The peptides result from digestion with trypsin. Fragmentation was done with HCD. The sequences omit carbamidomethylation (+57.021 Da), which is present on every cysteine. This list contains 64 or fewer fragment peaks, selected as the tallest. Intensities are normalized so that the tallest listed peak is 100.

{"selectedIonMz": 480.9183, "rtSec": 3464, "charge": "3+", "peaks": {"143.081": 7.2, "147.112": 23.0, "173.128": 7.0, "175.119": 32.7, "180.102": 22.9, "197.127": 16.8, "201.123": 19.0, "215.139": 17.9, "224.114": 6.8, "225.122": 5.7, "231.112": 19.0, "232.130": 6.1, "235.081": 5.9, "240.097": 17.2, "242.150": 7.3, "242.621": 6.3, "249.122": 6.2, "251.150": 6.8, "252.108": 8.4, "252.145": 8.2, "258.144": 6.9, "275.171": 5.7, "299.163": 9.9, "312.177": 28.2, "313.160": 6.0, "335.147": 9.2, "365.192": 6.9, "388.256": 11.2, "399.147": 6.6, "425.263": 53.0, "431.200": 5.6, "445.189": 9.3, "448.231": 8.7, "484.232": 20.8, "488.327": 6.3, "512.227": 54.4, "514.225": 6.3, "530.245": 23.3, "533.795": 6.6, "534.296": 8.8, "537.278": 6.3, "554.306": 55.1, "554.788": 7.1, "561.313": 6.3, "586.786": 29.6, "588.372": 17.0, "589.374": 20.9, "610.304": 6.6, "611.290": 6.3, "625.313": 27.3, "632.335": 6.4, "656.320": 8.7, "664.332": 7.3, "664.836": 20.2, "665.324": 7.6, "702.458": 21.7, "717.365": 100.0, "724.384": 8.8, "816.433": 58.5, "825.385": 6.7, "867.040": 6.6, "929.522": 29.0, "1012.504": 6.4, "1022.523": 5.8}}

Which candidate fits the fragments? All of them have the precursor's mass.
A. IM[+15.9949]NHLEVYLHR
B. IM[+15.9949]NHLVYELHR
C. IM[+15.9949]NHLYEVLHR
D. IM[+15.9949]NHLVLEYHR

B, sequence IM[+15.9949]NHLVYELHR. Tally of matched b and y ions: 10 for A, 13 for B, 10 for C and 11 for D.

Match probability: 99%
Fragment assignments: 175.119 -> y1+; 197.127 -> b2-CH4SO+; 224.114 -> internal NH-CO; 251.150 -> internal HL; 252.108 -> internal NH; 312.177 -> y2+; 313.160 -> b5++; 365.192 -> internal NHL; 399.147 -> internal M[+15.9949]NH; 425.263 -> y3+; 448.231 -> b4-CH4SO+; 484.232 -> a4+; 512.227 -> b4+; 533.795 -> y8++; 534.296 -> y8++ 13C; 537.278 -> y4-NH3+; 554.306 -> y4+; 561.313 -> b5-CH4SO+; 625.313 -> b5+; 632.335 -> y10-CH4SO++; 664.332 -> y10++; 717.365 -> y5+; 724.384 -> b6+; 816.433 -> y6+; 929.522 -> y7+